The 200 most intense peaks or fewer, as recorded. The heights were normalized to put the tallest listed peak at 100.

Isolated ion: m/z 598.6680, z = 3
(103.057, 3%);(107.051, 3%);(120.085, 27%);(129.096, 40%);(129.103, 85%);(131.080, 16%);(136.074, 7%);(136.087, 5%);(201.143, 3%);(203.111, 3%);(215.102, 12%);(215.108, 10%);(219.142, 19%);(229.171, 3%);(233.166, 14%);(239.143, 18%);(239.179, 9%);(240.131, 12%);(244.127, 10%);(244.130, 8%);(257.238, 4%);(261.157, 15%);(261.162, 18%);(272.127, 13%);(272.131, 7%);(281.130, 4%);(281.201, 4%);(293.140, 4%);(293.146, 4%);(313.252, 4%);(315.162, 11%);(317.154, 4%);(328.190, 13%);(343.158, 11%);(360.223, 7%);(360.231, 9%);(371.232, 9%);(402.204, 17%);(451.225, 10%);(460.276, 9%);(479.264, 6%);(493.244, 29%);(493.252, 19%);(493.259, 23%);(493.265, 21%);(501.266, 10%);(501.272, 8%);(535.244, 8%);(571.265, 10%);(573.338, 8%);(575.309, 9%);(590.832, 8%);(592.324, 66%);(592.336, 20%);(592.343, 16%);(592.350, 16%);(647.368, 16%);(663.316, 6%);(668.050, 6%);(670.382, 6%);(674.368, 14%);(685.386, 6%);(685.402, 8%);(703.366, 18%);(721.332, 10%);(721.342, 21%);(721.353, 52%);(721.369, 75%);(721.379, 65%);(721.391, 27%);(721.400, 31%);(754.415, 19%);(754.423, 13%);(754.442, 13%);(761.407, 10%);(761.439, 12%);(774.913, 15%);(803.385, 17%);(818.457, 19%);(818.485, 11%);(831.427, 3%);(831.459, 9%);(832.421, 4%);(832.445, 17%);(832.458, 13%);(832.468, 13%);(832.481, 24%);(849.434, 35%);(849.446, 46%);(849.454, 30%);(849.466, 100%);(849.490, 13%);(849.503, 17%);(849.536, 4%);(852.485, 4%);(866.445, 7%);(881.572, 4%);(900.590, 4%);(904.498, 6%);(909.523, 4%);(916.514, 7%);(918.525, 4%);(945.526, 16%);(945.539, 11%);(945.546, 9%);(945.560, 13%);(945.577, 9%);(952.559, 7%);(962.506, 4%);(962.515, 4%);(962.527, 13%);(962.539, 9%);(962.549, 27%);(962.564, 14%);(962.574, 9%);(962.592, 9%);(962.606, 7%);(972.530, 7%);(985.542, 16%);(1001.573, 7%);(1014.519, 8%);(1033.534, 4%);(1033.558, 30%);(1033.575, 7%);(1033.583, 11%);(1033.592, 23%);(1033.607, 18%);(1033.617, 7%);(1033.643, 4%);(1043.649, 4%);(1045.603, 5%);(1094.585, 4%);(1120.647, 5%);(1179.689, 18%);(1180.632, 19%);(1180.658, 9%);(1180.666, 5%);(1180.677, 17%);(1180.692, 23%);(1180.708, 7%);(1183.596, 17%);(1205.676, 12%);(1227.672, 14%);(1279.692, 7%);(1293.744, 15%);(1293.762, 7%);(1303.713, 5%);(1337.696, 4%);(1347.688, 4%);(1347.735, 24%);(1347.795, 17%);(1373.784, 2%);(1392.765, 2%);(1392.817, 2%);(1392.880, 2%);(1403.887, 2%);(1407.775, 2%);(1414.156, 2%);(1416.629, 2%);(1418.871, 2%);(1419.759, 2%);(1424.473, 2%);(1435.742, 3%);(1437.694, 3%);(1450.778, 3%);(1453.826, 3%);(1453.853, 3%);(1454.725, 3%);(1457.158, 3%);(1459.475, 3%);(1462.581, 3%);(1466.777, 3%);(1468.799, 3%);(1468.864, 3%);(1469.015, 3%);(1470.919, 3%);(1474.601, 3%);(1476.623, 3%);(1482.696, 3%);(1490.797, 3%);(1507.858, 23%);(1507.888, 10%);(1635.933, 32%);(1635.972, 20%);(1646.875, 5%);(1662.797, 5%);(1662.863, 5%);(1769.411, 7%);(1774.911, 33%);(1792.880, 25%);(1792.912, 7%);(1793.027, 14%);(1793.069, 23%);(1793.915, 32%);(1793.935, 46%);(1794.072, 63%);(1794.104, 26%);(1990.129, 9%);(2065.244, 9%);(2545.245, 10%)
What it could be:
1. SAKDVLFAIKEVGFRGG (prob. 99%)
Modified residues: none | Formula: C82H132N22O23 | Cleavages seen: 12 of 16 | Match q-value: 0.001 | Protein's organism: Homo sapiens | Precursor neutral mass: 1792.982 Da
Fragment assignments:
m/z 493.252: y5
m/z 592.324: y6
m/z 721.369: y7
m/z 849.454: y8
m/z 962.539: y9
m/z 1033.583: y10
m/z 1180.658: y11
m/z 590.832: y11^2
m/z 1293.744: y12
m/z 647.368: y12^2
m/z 1392.817: y13
m/z 1507.858: y14
m/z 754.415: y14^2
m/z 1635.933: y15
m/z 818.457: y15^2
m/z 402.204: b4
m/z 501.266: b5
m/z 761.407: b7
m/z 832.458: b8
m/z 945.539: b9
m/z 831.459: b15^2
m/z 272.127: y3-NH3
m/z 575.309: y6-NH3
m/z 703.366: y7-H2O
m/z 832.445: y8-NH3
m/z 945.526: y9-NH3
m/z 1490.797: y14-NH3
m/z 131.080: a2
m/z 315.162: int(AKD)
m/z 328.190: int(DVL)
m/z 360.231: int(VLF)
m/z 371.232: int(IKE)

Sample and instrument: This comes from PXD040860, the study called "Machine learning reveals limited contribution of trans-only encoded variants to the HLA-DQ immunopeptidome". Derived from Homo sapiens. Sample conditions: run type: fraction series; strain: IHW09043; material: HLA-homozygous B lymphoblastoid cells; medium: RPMI with 15% fetal bovine serum and sodium pyruvate; extract: HLA-DQ-bound peptides (SPVL3 antibody affinity eluate); fraction: RP-HPLC fraction 24. The spectra come from peptides that were not subjected to protease digestion. Tandem mass spectra were obtained on TripleTOF 5600.